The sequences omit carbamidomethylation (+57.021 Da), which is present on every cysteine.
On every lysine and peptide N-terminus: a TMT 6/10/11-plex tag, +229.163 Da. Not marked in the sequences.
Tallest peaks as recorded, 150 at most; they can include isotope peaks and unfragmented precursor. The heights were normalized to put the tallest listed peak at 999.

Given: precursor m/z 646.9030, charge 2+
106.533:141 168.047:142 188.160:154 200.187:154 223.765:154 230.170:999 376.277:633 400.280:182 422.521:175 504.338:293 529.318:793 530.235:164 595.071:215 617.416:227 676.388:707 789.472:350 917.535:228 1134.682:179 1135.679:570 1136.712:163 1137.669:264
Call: LGEFLQK (highly likely)
Modifications: only the fixed ones
Molecular formula: C55[13C]8H103N11[15N]2O15
Calculated mass: 1291.7906 Da
Error: +0.7 ppm
Backbone bonds with an ion: 5 of 6
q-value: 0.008
Source protein: E3 ubiquitin-protein ligase PHF7 (PHF7, Q9BWX1)
Protein's organism: Homo sapiens
Assignments: 230.170 cleaved tag | 376.277 y1 | 400.280 b2 | 504.338 y2 | 529.318 b3 | 617.416 y3 | 676.388 b4 | 789.472 b5 | 917.535 b6

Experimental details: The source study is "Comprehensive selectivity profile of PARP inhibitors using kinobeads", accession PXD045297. The sample under study is from Homo sapiens. Sample conditions: material: lysate mix of HEK293, K-562, HepG2 cells and placenta; method: kinobeads pull-down, TMT labelled. The digestion used trypsin.